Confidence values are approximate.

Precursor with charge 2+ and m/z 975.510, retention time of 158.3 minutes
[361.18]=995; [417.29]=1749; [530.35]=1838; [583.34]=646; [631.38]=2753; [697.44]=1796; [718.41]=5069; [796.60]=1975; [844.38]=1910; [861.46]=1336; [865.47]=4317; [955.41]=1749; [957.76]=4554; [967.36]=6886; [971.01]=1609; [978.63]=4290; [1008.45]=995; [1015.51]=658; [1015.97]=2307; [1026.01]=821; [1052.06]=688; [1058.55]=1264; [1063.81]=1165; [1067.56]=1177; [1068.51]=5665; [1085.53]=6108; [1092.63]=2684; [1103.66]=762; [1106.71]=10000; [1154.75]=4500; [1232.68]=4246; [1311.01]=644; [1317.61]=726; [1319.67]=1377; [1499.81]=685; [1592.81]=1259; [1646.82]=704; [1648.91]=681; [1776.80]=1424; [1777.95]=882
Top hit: TEQELNEQIFSTLLER, 99%
Monoisotopic mass: 1948.9742 Da; Intensity explained: 68%; Cleavages seen: 9 of 15; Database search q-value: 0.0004; From protein: Trigger factor (tig, S7UND9); Protein's organism: Desulfococcus multivorans; Stretches of unproven order: T1-Q3, E4-E7, E15-R16
Explained peaks:
[361.18]=995 <unassigned>; [417.29]=1749 <y3>; [530.35]=1838 <y4>; [583.34]=646 <b5-H2O>; [631.38]=2753 <y5>; [697.44]=1796 <b6-H2O>; [718.41]=5069 <y6>; [796.60]=1975 <y13²⁺>; [844.38]=1910 <b7>; [861.46]=1336 <unassigned>; [865.47]=4317 <y7>; [955.41]=1749 <b8-NH3>; [957.76]=4554 <unassigned>; [967.36]=6886 <precursor-NH3²⁺>; [971.01]=1609 <unassigned>; [978.63]=4290 <y8>; [1008.45]=995 <unassigned>; [1015.51]=658 <unassigned>; [1015.97]=2307 <unassigned>; [1026.01]=821 <unassigned>; [1052.06]=688 <unassigned>; [1058.55]=1264 <unassigned>; [1063.81]=1165 <unassigned>; [1067.56]=1177 <b9-H2O>; [1068.51]=5665 <b9-NH3>; [1085.53]=6108 <b9>; [1092.63]=2684 <unassigned>; [1103.66]=762 <unassigned>; [1106.71]=10000 <y9>; [1154.75]=4500 <unassigned>; [1232.68]=4246 <b10>; [1311.01]=644 <unassigned>; [1317.61]=726 <unassigned>; [1319.67]=1377 <b11>; [1499.81]=685 <unassigned>; [1592.81]=1259 <unassigned>; [1646.82]=704 <b14>; [1648.91]=681 <unassigned>; [1776.80]=1424 <unassigned>; [1777.95]=882 <unassigned>

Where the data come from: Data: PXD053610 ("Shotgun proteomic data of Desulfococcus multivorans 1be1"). Sample origin: Desulfococcus multivorans DSM 2059. Sample conditions: strain: 1be1 (DSM 2059); material: cells; extract: whole-cell lysate, tryptic digest (soluble proteins, shotgun). enzyme=trypsin. The experiment used Bruker Daltonics amaZon series as its mass spectrometer. Fragment m/z values are accurate only to about 0.5.